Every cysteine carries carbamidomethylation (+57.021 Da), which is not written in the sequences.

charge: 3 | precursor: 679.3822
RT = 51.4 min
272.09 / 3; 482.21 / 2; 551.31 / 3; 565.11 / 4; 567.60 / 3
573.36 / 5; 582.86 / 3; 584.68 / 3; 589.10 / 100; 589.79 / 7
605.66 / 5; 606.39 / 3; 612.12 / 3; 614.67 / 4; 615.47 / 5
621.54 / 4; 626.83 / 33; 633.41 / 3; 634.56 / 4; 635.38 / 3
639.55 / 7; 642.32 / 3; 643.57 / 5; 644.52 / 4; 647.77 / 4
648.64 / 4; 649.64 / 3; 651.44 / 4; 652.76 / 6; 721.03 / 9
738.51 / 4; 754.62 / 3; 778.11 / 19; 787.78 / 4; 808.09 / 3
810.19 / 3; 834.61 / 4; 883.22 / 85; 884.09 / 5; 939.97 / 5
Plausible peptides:
  GTLPLNVIQM(ox)SQQKPLPR (secure)
Modifications: oxidation on M10
Molecular formula: C89H154N26O26S
Explained intensity: 67%
Bond coverage: 5 of 17
Observed mass: 2035.125 Da
Order not shown by the fragments: G1-T2, L5-N6, V7-Q12, Q13-R18
Interpreted peaks: 589.10 is y15(3+) | 626.83 is y16(3+) | 721.03 is y12(2+) | 738.51 is y6 | 778.11 is y13(2+) or b14(2+) | 834.61 is y14(2+) | 883.22 is y15(2+) or b16(2+)

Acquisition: Species listed for the study: Mus musculus and Rattus norvegicus. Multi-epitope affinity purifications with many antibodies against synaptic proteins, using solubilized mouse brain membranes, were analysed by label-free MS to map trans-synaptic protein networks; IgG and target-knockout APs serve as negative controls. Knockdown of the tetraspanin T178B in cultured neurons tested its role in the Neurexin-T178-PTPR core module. Recorded for this sample: material: brain membrane fraction; treatment: affinity purification with anti-RTN4R; method: Orbitrap Elite, CID top10. Proteolytic enzyme: trypsin. Low-resolution MS/MS; allow 0.5 m/z on fragment masses.